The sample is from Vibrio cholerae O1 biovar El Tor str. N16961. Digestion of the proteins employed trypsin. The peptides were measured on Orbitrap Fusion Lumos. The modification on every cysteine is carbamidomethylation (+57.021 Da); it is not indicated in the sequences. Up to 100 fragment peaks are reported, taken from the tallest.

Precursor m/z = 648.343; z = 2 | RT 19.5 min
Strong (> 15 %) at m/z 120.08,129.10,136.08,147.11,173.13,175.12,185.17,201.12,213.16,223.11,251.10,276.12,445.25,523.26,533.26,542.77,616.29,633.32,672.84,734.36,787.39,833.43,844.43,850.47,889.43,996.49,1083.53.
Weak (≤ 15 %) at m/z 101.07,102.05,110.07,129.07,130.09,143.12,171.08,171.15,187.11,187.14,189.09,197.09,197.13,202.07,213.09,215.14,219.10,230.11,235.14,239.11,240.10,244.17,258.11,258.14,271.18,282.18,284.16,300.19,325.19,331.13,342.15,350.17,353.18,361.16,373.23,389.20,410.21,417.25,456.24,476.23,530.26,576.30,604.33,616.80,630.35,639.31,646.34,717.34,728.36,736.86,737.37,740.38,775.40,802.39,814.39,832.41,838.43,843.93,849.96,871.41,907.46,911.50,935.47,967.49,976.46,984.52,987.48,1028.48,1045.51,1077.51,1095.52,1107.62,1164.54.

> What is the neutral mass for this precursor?
Using (m/z − 1.00728) × 2, the mass is 1294.671 Da.

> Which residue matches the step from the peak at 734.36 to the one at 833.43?
Observed difference: 99.07. Matching residue: valine (V). Residue mass: 99.07.

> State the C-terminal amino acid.
R = arginine.

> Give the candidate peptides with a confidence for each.
LVSYVTGMGNVR - 0.99

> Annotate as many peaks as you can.
136.08 imm Y, 173.13 internal VT-28, 175.12 y1, 185.17 a2, 187.11 internal VS, 201.12 internal VT, 213.16 b2, 223.11 internal SY-28, 251.10 internal SY, 258.14 internal VTG, 282.18 b3-18, 300.19 b3, 350.17 internal VSY, 445.25 y4, 533.26 y10-18(2+), 616.29 y6-17, 633.32 y6, 717.34 y7-17, 734.36 y7, 833.43 y8, 996.49 y9, 1083.53 y10